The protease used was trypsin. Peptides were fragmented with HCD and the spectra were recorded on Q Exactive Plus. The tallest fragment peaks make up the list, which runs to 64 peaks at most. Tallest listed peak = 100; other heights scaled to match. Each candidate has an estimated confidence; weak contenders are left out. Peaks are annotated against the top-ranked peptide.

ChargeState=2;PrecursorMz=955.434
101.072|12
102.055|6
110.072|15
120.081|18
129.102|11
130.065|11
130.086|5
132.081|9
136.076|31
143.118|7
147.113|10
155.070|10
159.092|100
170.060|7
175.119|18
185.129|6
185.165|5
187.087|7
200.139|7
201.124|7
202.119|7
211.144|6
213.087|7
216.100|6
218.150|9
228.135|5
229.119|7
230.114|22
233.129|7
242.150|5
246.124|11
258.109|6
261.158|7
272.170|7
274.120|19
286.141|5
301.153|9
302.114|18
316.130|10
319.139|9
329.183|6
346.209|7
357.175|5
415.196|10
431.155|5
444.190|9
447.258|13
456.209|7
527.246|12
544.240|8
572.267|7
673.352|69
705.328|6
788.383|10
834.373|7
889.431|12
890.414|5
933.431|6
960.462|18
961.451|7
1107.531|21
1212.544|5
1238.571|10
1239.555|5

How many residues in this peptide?
The peptide is 16 residues long.

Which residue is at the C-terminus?
Lysine (K).

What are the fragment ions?
immonium Q = 101.072; immonium E = 102.055; immonium F = 120.081; y1-H2O = 129.102; y1-NH3 = 130.086; y1 = 147.113; immonium W = 159.092; y2-H2O = 200.139; a2 = 201.124; internal TQ-CO = 202.119; internal DP = 213.087; y2 = 218.150; b2 = 229.119; internal TQ = 230.114; internal EQ = 258.109; internal DW-CO = 274.120; internal TQA = 301.153; internal DW = 302.114; internal WE = 316.130; y3-NH3 = 329.183; y3 = 346.209; b3 = 415.196; internal DWE = 431.155; internal WEQ = 444.190; y4 = 447.258; internal PETQ = 456.209; internal PETQA = 527.246; b4 = 544.240; y6 = 673.352; y7 = 788.383; y8 = 889.431; y9 = 960.462; y10 = 1107.531; y11 = 1238.571

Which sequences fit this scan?
#1 LDWEQMFATDPETQAK: 99%

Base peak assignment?
Peak m/z 159.092 -> immonium W: the immonium ion of tryptophan.

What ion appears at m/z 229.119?
At m/z 229.119 the ion is b2, which denotes the first 2 residues (LD), charge 1+.